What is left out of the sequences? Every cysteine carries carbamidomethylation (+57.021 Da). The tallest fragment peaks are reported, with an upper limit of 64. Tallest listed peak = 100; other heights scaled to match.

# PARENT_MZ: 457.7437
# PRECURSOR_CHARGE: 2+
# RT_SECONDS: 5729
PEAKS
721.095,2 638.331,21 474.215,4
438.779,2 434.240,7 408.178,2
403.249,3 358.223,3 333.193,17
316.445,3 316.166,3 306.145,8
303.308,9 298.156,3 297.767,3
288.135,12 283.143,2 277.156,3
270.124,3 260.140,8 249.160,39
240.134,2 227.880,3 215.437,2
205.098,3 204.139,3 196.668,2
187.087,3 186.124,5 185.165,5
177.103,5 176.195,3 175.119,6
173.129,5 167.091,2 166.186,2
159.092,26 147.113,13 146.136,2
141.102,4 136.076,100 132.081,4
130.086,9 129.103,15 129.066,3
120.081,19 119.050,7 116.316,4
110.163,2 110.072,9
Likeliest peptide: YIGFTWK (prob. 80%)
Neutral mass: 913.473 Da
Peak identities: 147.113 -> y1, 333.193 -> y2, 434.240 -> y3, 638.331 -> y5, 277.156 -> b2, 129.103 -> y1-18, 130.086 -> y1-17, 316.166 -> b3-18, 249.160 -> a2, 177.103 -> internal GF-28, 205.098 -> internal GF, 260.140 -> internal TW-28, 270.124 -> internal TW-18, 288.135 -> internal TW, 306.145 -> internal GFT, 120.081 -> Imm-F, 136.076 -> Imm-Y, 159.092 -> Imm-W

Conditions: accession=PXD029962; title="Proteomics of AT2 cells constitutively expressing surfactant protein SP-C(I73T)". Taxonomy: Mus musculus. Sample conditions: strain: C57BL/6J; material: isolated lung alveolar type 2 cells; genotype: wild type (WT/CreERT). Cleaved with trypsin. MS instrument: Q Exactive HF | fragmentation: HCD.